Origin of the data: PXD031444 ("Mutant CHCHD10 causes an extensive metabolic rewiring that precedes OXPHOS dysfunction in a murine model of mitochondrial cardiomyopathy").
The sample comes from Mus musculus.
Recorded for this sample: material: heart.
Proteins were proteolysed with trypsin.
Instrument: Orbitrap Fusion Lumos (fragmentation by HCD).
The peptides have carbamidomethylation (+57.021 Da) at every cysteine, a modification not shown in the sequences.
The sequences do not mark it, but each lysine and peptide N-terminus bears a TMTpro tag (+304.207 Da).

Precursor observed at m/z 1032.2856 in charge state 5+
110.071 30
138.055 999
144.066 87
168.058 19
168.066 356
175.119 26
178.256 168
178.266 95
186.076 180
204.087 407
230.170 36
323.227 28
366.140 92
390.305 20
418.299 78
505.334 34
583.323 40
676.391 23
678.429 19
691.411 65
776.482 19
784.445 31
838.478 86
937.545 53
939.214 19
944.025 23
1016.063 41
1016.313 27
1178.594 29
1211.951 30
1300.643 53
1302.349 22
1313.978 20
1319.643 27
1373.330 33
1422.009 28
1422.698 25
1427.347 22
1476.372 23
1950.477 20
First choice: ISWFVNNVEVHTAQTQTHREDYNSTIR plus an N-glycan near 1607 Da; its composition is open, taking the precursor as the M+1 isotope peak
P(correct): 90%
Precursor neutral mass: 5156.392 Da
Annotated peaks: Imm-H 110.07; ox HexNAc fragment 138.06; ox HexNAc fragment 144.07; ox HexNAc-2H2O 168.07; y1 175.12; ox HexNAc-H2O 186.08; ox HexNAc 204.09; ox HexHexNAc 366.14; a1 390.31; b1 418.30; b2 505.33; b3 691.41; b4 838.48; b5 937.55; Y3+++ 1373.33; Y4+++ 1427.35